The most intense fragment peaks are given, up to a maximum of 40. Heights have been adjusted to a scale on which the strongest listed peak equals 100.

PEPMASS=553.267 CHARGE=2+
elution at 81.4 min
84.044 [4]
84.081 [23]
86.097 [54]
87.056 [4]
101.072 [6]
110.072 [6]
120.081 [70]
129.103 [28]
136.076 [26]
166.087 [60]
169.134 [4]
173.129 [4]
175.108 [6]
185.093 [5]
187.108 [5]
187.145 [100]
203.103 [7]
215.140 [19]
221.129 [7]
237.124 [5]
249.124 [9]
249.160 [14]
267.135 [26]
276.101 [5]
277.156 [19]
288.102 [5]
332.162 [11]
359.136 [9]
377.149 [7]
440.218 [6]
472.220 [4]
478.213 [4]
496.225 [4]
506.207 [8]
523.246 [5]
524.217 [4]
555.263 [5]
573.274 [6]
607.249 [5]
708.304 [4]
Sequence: TIAGM[+15.9949]TFTTF (good)
Modified residues: oxidation on M5
Elemental formula: C50H76N10O16S
Theoretical neutral mass: 1104.5161 Da
Matched intensity: 63%
Cleavages seen: 3 of 9
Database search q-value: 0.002
Measured neutral mass: 1104.519 Da
Order taken from the database: T1-I2, A3-T8
Peaks accounted for: L/I immonium 86.097, F immonium 120.081, y1 166.087, int(TT-CO) 175.108, int(TT-H2O) 185.093, a2 187.145, int(TT) 203.103, b2 215.140, y2-H2O 249.124, y2 267.135, int(AGM[+15.9949]) 276.101, int(AGM[+15.9949]T) 377.149, b5-H2O 472.220, b6-H2O 573.274

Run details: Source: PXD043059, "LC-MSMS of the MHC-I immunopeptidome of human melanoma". The biological source of the sample is Homo sapiens. Sample details: extract: MHC class I immunoprecipitated peptides. The peptides were measured without protease digestion. Recorded on orbitrap.